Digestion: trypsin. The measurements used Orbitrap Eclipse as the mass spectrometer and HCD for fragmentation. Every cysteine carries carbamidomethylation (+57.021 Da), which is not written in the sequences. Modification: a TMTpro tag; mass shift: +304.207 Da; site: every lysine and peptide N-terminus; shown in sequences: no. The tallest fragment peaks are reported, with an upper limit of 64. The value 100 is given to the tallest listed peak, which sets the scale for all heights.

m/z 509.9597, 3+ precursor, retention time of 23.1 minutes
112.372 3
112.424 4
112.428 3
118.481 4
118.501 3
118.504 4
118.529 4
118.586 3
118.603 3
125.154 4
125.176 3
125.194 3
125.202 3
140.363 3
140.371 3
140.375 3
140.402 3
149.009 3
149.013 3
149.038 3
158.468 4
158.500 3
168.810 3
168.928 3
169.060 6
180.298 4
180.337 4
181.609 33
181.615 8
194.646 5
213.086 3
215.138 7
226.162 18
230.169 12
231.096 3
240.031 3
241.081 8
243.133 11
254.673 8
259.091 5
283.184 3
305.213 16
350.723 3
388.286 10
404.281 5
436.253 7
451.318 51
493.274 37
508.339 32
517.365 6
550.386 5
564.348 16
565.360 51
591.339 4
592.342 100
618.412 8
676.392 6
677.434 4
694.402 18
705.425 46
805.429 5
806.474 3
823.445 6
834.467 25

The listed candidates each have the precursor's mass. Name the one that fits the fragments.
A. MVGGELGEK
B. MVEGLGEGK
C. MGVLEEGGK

MGVLEEGGK, option C.

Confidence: high
Peak assignments: 592.342 b3, 565.360 y3, 451.318 y1, 705.425 b4, 493.274 b2, 508.339 y2, 834.467 b5, 694.402 y4, 226.162 y1++, 564.348 a3, 305.213 cleaved tag, 243.133 int. LE, 254.673 y2++, 241.081 int. EE-H2O, 436.253 b1, 215.138 int. LE-CO, 823.445 y5, 676.392 y4-H2O, 805.429 y5-H2O, 259.091 int. EE, 677.434 a4, 283.184 y3++, 806.474 a5, 231.096 int. EE-CO